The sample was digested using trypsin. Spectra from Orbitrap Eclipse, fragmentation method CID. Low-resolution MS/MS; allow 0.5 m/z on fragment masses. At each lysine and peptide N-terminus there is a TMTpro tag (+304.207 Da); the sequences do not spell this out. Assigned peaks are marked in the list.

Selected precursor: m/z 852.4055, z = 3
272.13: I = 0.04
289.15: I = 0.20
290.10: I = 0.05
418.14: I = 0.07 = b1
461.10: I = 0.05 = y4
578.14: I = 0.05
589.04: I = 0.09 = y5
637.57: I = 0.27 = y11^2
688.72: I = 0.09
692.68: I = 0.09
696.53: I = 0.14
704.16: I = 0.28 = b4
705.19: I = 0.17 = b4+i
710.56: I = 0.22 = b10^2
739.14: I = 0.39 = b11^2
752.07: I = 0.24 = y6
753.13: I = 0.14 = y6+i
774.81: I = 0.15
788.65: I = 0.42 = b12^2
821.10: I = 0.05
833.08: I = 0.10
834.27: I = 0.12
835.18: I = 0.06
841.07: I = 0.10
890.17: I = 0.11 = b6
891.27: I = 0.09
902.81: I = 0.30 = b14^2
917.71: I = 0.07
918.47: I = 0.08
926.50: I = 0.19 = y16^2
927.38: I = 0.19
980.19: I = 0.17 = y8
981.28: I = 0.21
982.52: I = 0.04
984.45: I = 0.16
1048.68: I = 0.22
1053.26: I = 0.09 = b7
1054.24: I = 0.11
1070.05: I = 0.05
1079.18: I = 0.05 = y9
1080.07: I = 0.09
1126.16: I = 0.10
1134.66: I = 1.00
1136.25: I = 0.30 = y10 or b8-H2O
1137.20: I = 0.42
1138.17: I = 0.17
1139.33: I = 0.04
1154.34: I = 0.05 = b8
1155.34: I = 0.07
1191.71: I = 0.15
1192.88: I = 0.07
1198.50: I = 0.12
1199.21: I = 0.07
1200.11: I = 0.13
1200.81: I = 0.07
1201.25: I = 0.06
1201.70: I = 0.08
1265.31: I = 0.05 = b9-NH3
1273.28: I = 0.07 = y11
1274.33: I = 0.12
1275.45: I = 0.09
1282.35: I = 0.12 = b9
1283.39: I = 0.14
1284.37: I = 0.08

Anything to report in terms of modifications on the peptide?
No reportable modification.

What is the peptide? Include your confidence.
LNGDEGYTQHGVEVYQGDNR - 0.99

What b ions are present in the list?
b1, b4, b6, b7, b8, b9, b10, b11, b12 and b14.

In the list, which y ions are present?
y4, y5, y6, y8, y9, y11 and y16.

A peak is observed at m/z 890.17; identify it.
m/z 890.17: b6, the first 6 residues (LNGDEG), charge 1+.